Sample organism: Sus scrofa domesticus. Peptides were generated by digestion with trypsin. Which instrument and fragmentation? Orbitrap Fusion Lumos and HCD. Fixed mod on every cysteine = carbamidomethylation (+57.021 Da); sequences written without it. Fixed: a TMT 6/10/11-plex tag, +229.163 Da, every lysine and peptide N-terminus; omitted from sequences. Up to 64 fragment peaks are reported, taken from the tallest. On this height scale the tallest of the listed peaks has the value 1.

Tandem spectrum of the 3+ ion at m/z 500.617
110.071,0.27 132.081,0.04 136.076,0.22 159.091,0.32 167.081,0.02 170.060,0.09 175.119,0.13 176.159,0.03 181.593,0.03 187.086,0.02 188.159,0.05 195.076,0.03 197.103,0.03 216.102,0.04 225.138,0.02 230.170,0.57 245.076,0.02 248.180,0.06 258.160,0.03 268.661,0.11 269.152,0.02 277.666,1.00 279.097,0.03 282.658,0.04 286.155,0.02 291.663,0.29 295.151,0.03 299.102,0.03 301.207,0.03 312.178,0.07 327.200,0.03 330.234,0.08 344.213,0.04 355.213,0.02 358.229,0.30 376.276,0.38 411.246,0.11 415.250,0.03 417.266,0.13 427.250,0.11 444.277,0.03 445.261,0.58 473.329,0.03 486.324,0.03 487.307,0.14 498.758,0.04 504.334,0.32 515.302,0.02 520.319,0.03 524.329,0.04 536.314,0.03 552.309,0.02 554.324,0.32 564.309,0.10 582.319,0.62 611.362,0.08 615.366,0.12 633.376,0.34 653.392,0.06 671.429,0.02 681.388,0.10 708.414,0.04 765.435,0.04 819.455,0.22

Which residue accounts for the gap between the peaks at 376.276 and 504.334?
Delta = 128.058; match: glutamine (Q) (residue mass 128.059).

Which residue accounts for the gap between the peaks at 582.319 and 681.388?
Delta = 99.069; match: valine (V) (residue mass 99.068).

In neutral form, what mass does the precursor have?
1498.829 Da, which is the difference m/z − 1.00728 multiplied by 3.

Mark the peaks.
376.276 y1 +K | 504.334 y2 +Q | 633.376 y3 +E | 819.455 y4 +W | 358.229 b1 +Q | 445.261 b2 +S | 582.319 b3 +H | 291.663 b3++ | 681.388 b4 +V | 498.758 b6++ +WE | 486.324 y2-H2O | 487.307 y2-NH3 | 615.366 y3-H2O | 427.250 b2-H2O | 564.309 b3-H2O | 282.658 b3-H2O++ | 330.234 a1 | 417.266 a2 | 554.324 a3 | 653.392 a4 | 258.160 internal-VW-CO | 286.155 internal-VW | 110.071 Imm-H | 159.091 Imm-W | 230.170 whole tag

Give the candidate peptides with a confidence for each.
QSHVWEQK, 0.99

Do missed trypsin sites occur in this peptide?
No, none.

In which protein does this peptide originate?
protein-serine/threonine phosphatase (A0A4X1T5Z2), residues 494 to 501; the same sequence is also encoded elsewhere (other genes: 18).

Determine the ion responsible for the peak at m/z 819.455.
The peak at m/z 819.455 is y4: the last 4 residues (WEQK), charge 1+.